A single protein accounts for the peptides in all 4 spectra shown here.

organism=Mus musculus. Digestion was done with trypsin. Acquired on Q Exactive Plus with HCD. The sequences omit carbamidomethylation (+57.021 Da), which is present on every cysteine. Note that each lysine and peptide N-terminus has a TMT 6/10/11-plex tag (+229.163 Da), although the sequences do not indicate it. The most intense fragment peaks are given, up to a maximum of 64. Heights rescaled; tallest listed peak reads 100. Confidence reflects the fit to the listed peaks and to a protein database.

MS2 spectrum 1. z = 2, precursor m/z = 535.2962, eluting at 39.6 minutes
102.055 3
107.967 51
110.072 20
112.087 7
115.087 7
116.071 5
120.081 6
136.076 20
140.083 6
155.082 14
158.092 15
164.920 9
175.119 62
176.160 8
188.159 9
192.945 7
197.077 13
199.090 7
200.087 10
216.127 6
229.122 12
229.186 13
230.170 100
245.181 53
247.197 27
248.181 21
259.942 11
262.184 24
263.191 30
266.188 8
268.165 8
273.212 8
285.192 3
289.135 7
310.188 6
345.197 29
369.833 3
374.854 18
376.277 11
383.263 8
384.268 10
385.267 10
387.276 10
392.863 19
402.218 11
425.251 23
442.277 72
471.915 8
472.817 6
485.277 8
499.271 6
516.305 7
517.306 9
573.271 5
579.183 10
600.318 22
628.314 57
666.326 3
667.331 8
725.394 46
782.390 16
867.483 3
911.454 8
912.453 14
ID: DGPEPGLR 0.99
Ions assigned:
ion	m/z
imm. E	102.055
imm. R-NH3	112.087
y1-NH3	158.092
y1	175.119
tag ion	230.170
int PGL	268.165
b1	345.197
b2	402.218
y4-NH3	425.251
y4	442.277
b3	499.271
a4	600.318
b4	628.314
y7	725.394
b6	782.390

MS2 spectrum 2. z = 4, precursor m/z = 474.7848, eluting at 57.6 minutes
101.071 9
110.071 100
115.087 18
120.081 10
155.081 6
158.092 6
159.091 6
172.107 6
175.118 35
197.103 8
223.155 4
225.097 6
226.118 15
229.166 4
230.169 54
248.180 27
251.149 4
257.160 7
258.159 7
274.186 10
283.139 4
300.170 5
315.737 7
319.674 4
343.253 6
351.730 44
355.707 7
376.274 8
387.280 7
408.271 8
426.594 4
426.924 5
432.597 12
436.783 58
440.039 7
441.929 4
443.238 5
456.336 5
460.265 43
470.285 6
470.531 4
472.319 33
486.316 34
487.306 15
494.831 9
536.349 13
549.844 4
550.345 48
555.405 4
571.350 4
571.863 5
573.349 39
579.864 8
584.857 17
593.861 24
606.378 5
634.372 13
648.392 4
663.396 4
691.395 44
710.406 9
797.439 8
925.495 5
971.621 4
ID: KDIGVQSHLWVR 0.99
Ions assigned:
ion	m/z
imm. Q	101.071
imm. H	110.071
y1-NH3	158.092
imm. W	159.091
y1	175.118
int SH-CO	197.103
int HL-CO	223.155
int SH	225.097
tag ion	230.169
int HL	251.149
y2-NH3	257.160
y2	274.186
int LW	300.170
b2++	351.730
y5++	355.707
b3++	408.271
b4++	436.783
b8+++	441.929
y3-NH3	443.238
y3	460.265
precursor-H2O++++	470.285
precursor-NH3++++	470.531
b5++	486.316
b6++	550.345
y4	573.349
b7-H2O++	584.857
b7++	593.861
y5	710.406
y6	797.439
y7	925.495
b5	971.621

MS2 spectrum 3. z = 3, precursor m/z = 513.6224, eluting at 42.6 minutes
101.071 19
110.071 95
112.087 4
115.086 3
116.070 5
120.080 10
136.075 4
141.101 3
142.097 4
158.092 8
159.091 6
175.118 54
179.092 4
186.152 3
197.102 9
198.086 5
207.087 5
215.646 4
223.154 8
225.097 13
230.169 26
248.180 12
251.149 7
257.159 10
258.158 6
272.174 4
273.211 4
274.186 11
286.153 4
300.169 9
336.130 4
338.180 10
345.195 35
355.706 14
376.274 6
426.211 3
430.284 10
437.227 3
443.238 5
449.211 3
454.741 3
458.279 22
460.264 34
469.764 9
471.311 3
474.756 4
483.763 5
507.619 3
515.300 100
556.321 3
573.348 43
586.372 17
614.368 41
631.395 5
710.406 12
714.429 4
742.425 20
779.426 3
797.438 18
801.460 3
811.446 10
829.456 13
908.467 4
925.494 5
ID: DIGVQSHLWVR 0.99
Ions assigned:
ion	m/z
imm. Q	101.071
imm. H	110.071
imm. R-NH3	112.087
y1-NH3	158.092
imm. W	159.091
y1	175.118
int SH-CO	197.102
int SH-H2O	207.087
int HL-CO	223.154
int SH	225.097
tag ion	230.169
int HL	251.149
y2-NH3	257.159
int WV-CO	258.158
int LW-CO	272.174
y2	274.186
int WV	286.153
int LW	300.169
int SHL	338.180
b1	345.195
y5++	355.706
a2	430.284
int HLW	437.227
y3-NH3	443.238
y7-NH3++	454.741
b2	458.279
y3	460.264
b7-H2O++	474.756
b7++	483.763
precursor-H2O+++	507.619
b3	515.300
y4-NH3	556.321
y4	573.348
a4	586.372
b4	614.368
y5	710.406
a5	714.429
b5	742.425
y6-H2O	779.426
y6	797.438
a6	801.460
b6-H2O	811.446
b6	829.456
y7-NH3	908.467
y7	925.494

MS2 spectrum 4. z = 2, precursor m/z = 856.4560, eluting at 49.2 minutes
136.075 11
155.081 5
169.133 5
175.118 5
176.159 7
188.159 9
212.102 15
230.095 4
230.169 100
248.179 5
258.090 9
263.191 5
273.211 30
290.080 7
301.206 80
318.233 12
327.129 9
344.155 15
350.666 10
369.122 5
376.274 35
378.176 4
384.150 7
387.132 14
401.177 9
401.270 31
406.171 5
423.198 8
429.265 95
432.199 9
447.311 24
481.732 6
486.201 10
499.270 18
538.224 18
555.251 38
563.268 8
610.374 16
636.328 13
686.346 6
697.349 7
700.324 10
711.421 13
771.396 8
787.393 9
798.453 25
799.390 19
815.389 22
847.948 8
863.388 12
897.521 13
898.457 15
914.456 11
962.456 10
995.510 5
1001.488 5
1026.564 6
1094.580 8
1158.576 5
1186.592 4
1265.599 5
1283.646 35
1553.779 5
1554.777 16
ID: AQPCEVSTYAK 0.99
Ions assigned:
ion	m/z
imm. Y	136.075
int PC-CO	230.095
tag ion	230.169
int PC	258.090
a1	273.211
int CE	290.080
b1	301.206
int PCE-H2O	369.122
y1	376.274
int PCE	387.132
a2	401.270
b2	429.265
y2	447.311
int PCEV	486.201
y3	610.374
b4	686.346
y10-H2O++	697.349
y4	711.421
a5	787.393
y5	798.453
b5	815.389
precursor-NH3++	847.948
y6	897.521
b6	914.456
b7	1001.488
y7	1026.564
y8	1186.592
b9	1265.599
y9	1283.646

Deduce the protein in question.
Diacylglycerol kinase alpha (Dgka, O88673).

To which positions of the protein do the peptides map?
AQPCEVSTYAK (251-261), KDIGVQSHLWVR (264-275), DIGVQSHLWVR (265-275), DGPEPGLR (407-414).

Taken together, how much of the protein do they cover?
Together they cover 31 out of 730 residues (4%).